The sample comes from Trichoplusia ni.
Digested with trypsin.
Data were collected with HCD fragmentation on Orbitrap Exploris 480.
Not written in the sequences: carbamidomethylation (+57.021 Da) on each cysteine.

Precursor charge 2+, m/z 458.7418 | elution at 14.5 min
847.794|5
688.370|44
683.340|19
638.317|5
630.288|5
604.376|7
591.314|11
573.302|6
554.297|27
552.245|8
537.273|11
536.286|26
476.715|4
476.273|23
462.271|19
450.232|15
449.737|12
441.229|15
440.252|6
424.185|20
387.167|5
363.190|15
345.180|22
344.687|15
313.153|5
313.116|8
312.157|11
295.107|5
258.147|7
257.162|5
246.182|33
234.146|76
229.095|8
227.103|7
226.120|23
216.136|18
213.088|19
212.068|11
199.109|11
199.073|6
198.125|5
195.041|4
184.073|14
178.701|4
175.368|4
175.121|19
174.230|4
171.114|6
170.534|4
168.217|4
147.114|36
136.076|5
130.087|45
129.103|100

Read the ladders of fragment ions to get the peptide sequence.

Charge 2+ and m/z 458.7418 put the neutral mass of the precursor at 915.469 Da.

Starting from water plus a proton (19.018), the y series reads from the C-terminus:
y1 147.114: +128.096 = K
y2 234.146: +87.032 = S
y3 363.190: +129.044 = E
y4 476.273: +113.083 = L/I
y5 604.376: +128.103 = K
Difference between MH+ and the last y ion: 312.10 = residues left unassigned

b series, N-terminal residue first, counted from a proton (1.007):
b ion 199.073: +198.066 = residues left unassigned
b ion 313.116: +114.043 = N
b ion 554.297: +241.181 = maybe K + L/I; order not shown
b ion 683.340: +129.043 = E
Between the last b ion and the whole peptide (MH+ - H2O): 215.13 = maybe K + S; order not shown

Sequence with mass gaps: <gap 198.066>NKLESK. Mass does not tell L from I, so L stands for either.

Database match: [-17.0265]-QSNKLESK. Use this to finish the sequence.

198.066: [-17.0265]-QS, 198.064 by calculation
The peptide's calculated mass is 915.466 Da.

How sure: 0.99
Identified fragments: 147.11 (y1+) | 234.15 (y2+) | 363.19 (y3+) | 476.27 (y4+) | 604.38 (y5+) | 199.07 (b2+) | 313.12 (b3+) | 554.30 (b5+) | 683.34 (b6+) | 129.10 (y1-H2O+) | 130.09 (y1-NH3+) | 216.14 (y2-H2O+) | 345.18 (y3-H2O+) | 295.11 (b3-H2O+) | 424.19 (b4-NH3+) | 536.29 (b5-H2O+) | 537.27 (b5-NH3+) | 449.74 (prec-H2O++) | 450.23 (prec-NH3++)